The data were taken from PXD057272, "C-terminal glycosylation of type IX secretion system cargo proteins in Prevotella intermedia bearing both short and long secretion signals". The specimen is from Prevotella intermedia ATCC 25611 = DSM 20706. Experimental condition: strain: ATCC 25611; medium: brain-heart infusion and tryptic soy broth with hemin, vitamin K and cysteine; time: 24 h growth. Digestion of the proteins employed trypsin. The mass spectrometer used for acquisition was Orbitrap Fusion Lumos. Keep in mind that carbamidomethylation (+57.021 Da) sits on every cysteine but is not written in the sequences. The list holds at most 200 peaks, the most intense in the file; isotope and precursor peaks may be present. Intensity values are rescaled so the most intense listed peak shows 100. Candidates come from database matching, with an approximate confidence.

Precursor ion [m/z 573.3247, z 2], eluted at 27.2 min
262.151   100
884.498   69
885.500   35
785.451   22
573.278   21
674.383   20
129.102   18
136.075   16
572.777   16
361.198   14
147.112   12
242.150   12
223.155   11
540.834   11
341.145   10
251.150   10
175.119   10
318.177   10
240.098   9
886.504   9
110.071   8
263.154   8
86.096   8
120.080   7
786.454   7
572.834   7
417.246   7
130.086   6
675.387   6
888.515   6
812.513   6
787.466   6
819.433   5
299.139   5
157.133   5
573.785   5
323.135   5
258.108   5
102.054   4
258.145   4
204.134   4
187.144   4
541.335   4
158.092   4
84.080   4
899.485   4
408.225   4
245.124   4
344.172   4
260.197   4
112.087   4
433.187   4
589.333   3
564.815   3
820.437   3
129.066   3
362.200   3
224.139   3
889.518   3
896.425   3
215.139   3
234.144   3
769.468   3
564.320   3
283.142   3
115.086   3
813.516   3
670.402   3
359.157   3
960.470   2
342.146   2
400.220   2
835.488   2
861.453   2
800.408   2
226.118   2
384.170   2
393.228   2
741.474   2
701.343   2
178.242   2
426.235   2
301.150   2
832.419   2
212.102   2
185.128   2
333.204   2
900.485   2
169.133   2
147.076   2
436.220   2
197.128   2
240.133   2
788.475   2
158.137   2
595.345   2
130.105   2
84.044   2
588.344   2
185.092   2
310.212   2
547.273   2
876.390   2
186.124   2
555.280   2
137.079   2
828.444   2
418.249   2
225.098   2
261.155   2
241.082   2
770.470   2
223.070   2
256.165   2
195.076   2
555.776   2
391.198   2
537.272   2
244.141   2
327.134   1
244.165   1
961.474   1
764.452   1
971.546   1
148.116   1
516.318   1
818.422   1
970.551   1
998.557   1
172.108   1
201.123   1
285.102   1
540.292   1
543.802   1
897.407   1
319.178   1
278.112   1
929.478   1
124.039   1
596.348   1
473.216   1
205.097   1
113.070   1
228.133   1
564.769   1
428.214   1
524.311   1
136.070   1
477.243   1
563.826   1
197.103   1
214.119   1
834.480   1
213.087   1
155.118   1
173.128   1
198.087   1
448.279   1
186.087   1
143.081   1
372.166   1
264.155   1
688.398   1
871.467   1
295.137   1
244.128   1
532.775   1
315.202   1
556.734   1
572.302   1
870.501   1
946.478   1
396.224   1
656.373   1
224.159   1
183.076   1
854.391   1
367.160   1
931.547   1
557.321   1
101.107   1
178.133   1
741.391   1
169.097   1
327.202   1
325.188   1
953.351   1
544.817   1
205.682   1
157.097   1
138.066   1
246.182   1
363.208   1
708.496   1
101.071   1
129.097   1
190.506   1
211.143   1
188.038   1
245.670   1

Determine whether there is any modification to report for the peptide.
No reportable modification.

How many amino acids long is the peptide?
Length: 10 residues.

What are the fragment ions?
175.119,y1
262.151,y2
589.333,y5
688.398,y6
785.451,y7
393.228,y7 2+
205.097,b2
361.198,b3
557.321,b5
670.402,b6
769.468,b7
884.498,b8
158.092,y1-NH3
244.141,y2-H2O
245.124,y2-NH3
344.172,b3-NH3
540.292,b5-NH3
333.204,a3
741.474,a7
564.320,p-H2O 2+
564.815,p-NH3 2+
169.133,int PV-CO
197.128,int PV
310.212,int PVL
524.311,int PVLVD
86.096,immonium L/I
112.087,immonium R-NH3
120.080,immonium F
263.154,y2 13C
264.155,y2 13C2
362.200,b3 13C
770.470,b7 13C
786.454,y7 13C
885.500,b8 13C
886.504,b8 13C2

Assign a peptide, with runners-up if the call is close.
FGRPVLVDSR
P(correct): 99%
Probable co-eluting peptide: EQTITGVVNGK, 2+, precursor 573.31. Ions: y1 147.112, y2 204.134, b2 258.108, y3 318.177, b3 359.157, y4 417.246, y7 674.383, y8 787.466, b8 828.444, y9 888.515